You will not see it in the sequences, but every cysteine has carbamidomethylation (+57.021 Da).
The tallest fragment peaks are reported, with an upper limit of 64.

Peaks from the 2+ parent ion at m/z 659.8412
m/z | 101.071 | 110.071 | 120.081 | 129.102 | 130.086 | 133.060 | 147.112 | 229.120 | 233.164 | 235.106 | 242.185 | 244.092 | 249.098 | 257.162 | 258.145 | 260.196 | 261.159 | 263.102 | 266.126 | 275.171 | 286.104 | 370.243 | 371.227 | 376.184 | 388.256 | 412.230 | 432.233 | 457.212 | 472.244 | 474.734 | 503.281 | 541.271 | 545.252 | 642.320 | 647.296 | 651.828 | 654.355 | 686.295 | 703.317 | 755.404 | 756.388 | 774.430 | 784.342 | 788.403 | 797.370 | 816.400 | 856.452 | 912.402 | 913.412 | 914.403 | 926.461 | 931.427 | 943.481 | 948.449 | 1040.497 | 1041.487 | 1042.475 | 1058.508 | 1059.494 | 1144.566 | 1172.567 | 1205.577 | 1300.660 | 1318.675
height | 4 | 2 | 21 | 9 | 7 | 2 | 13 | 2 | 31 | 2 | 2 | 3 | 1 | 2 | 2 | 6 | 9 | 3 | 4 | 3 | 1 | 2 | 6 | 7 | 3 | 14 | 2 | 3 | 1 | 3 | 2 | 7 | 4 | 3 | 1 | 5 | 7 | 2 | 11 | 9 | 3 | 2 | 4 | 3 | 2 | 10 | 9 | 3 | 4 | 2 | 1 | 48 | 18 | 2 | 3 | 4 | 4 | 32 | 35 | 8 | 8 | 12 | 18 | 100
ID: QRMESALDQLK
Assignment confidence: 0.95
Formula: C54H95N17O19S
Theoretical neutral mass: 1317.6711 Da
Precursor error: -2.5 ppm
Share of listed intensity explained: 51%
Bond coverage: 6 of 10
Observed mass: 1317.668 Da
Order not fixed by the main ion series: Q1-E4, S5-A6
Fragment matches: 1318.675 p; 931.427 b8; 1059.494 b9; 147.112 y1; 703.317 b6; 816.400 b7; 129.102 y1-H2O; 1172.567 b10; 130.086 y1-NH3; 260.196 y2; 371.227 y3-NH3; 913.412 b8-H2O; 545.252 b4; 101.071 a1; 457.212 b8-H2O^2; 388.256 y3; 788.403 a7; 914.403 b8-NH3; 370.243 y3-H2O; 503.281 y4; 774.430 y7; 686.295 b6-NH3; 242.185 y2-H2O
Probable co-eluting peptide: LFDSTTLEHQK (2+), giving 261.159 b2; 275.171 y2; 376.184 b3; 412.230 y3; 541.271 y4; 654.355 y5; 755.404 y6; 856.452 y7; 943.481 y8; 1058.508 y9; 1205.577 y10

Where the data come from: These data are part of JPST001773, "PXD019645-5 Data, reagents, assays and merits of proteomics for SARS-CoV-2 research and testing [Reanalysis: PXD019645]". Enzyme used for proteolysis: trypsin. Acquired on Orbitrap Fusion Lumos.